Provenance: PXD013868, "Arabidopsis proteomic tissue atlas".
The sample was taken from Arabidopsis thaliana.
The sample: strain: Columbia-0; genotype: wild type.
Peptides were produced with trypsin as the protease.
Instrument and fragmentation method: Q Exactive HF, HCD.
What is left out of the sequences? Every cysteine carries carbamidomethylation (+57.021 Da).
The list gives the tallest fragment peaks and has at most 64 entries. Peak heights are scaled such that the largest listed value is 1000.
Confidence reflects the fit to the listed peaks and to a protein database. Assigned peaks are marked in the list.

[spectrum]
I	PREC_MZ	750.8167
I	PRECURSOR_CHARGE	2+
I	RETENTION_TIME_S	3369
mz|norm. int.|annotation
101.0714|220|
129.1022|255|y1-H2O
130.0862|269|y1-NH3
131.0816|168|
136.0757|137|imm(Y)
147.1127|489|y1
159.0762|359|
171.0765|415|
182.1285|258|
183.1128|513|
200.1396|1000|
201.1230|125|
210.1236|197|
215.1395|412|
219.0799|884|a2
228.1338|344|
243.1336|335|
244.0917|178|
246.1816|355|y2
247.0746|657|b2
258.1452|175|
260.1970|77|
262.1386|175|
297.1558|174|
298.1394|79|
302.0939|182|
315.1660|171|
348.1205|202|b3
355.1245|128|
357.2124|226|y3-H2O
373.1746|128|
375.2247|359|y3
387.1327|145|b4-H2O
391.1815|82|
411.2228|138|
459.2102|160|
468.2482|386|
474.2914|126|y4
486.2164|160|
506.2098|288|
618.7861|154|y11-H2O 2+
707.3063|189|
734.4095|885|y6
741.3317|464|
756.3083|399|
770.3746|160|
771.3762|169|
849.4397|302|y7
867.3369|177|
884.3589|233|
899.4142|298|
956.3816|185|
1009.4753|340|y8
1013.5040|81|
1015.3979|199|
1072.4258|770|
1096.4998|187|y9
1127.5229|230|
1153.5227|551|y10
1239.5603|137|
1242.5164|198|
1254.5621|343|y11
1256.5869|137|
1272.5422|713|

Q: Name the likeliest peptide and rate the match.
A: DMTGSCDPYVEVK [90%]

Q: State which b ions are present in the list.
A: b2 and b3.